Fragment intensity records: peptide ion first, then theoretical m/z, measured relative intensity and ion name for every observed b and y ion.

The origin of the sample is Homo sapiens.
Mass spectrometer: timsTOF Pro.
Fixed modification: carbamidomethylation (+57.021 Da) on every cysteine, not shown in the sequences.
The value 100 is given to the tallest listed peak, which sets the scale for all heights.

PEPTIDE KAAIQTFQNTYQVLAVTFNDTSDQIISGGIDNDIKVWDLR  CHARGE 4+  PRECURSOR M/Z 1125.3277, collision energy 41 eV
```text
384.261|36.72 (b4)
589.309|31.25 (y4)
633.828|64.06 (b11^2)
697.857|72.66 (b12^2)
747.391|64.84 (b13^2)
760.435|41.41 (b7)
803.933|76.56 (b14^2)
839.452|100.00 (b15^2)
888.494|15.62 (b8)
888.986|43.75 (b16^2)
939.510|92.97 (b17^2)
1013.044|46.09 (b18^2)
1070.065|67.19 (b19^2)
1072.553|62.50 (y19^2)
1123.077|94.53 (y20^2)
1237.612|56.25 (y22^2)
```

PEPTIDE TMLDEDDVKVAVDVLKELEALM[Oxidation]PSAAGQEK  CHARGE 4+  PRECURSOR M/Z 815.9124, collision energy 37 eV
```text
394.201|19.82 (y8^2)
461.235|89.65 (y4)
467.719|27.59 (y9^2)
532.273|83.64 (y5)
603.310|41.38 (y6)
609.290|81.88 (b11^2)
690.342|64.65 (y7)
787.394|30.18 (y8)
934.430|50.88 (y9)
950.982|100.00 (b17^2)
1007.524|43.12 (b18^2)
1047.514|42.24 (y10)
1058.054|85.35 (y20^2)
1107.564|51.71 (b20^2)
1164.106|54.30 (b21^2)
```

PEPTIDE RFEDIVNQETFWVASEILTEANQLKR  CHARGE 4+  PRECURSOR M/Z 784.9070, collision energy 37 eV
```text
548.246|70.26 (b4)
616.799|74.76 (b10^2)
657.872|92.77 (y11^2)
661.330|57.67 (b5)
701.388|80.18 (y12^2)
729.437|25.22 (y6)
736.907|37.84 (y13^2)
760.399|60.35 (b6)
786.441|57.67 (y14^2)
858.479|35.13 (y7)
879.481|84.67 (y15^2)
953.015|44.14 (y16^2)
959.527|100.00 (y8)
1002.500|53.17 (b8)
1072.611|63.96 (y9)
1131.543|54.93 (b9)
1185.695|59.47 (y10)
```

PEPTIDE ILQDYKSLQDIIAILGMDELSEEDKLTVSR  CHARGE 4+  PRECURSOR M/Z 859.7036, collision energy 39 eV
```text
575.351|86.23 (y5)
582.299|86.91 (y10^2)
602.814|100.00 (b10^2)
703.446|62.06 (y6)
751.417|76.56 (b13^2)
760.876|61.38 (y13^2)
826.396|53.12 (y14^2)
854.907|57.23 (y15^2)
911.449|33.79 (y16^2)
947.516|31.03 (y8)
967.991|42.75 (y17^2)
1003.509|51.71 (y18^2)
1060.051|57.91 (y19^2)
1080.567|6.21 (b19^2)
1180.625|60.01 (b21^2)
1204.621|42.07 (b10)
1317.705|42.75 (b11)
```

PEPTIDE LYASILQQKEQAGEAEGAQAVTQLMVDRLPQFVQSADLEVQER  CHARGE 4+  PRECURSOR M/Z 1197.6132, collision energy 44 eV
```text
548.308|67.53 (b5)
637.323|90.58 (y11^2)
651.856|55.57 (b11^2)
660.331|47.00 (y5)
661.392|64.11 (b6)
710.857|100.00 (y12^2)
715.886|53.86 (b13^2)
773.415|41.02 (y6)
789.451|22.22 (b7)
815.925|76.07 (b15^2)
888.442|70.95 (y7)
944.476|75.20 (b18^2)
1015.519|70.95 (y17^2)
1044.024|55.57 (b20^2)
1046.511|27.34 (y9)
1065.053|98.29 (y18^2)
1208.111|49.56 (b23^2)
1251.145|48.71 (y21^2)
1264.653|53.86 (b24^2)
1301.668|58.98 (y22^2)
1614.819|68.36 (y29^2)
```

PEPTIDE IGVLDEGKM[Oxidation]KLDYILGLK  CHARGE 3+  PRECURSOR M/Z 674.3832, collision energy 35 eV
```text
317.218|85.50 (y3)
430.302|60.16 (y4)
531.832|68.85 (y9^2)
543.386|59.42 (y5)
544.294|63.04 (b10^2)
697.907|86.96 (y12^2)
706.450|23.91 (y6)
739.882|100.00 (b13^2)
819.942|51.46 (y14^2)
821.477|20.29 (y7)
876.484|60.16 (y15^2)
926.018|57.23 (y16^2)
934.561|41.31 (y8)
954.529|66.65 (y17^2)
1062.656|66.65 (y9)
1478.756|19.57 (b13)
```

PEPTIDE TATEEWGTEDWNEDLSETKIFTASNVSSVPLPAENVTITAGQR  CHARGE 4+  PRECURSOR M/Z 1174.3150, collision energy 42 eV
```text
431.236|43.92 (y4)
532.284|57.03 (y5)
628.833|97.22 (y12^2)
645.368|53.27 (y6)
718.304|52.34 (b6)
733.902|96.24 (y14^2)
746.416|56.05 (y7)
775.326|78.52 (b7)
870.468|93.46 (y17^2)
1005.416|77.59 (b9)
1120.443|51.42 (b10)
1256.659|64.50 (y12)
1328.090|72.90 (b23^2)
1371.606|100.00 (b24^2)
1466.796|45.80 (y14)
```

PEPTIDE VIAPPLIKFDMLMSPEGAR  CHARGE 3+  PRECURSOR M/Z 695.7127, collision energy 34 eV
```text
381.250|100.00 (b4)
432.220|50.88 (y4)
529.273|73.19 (y5)
616.305|58.06 (y6)
747.345|78.56 (y7)
747.876|83.94 (y13^2)
852.944|70.56 (y15^2)
901.471|68.75 (y16^2)
936.989|97.31 (y17^2)
991.470|47.31 (y9)
993.531|95.56 (y18^2)
1106.497|64.31 (y10)
```

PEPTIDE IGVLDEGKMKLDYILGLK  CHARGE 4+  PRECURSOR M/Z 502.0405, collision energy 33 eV
```text
260.197|37.04 (y2)
317.218|100.00 (y3)
430.302|47.09 (y4)
543.386|64.55 (y5)
661.399|69.34 (y11^2)
684.356|43.38 (b7)
706.450|33.33 (y6)
811.945|28.05 (y14^2)
821.477|17.99 (y7)
868.487|43.92 (y15^2)
934.561|26.46 (y8)
1062.656|37.57 (y9)
1193.696|21.69 (y10)
```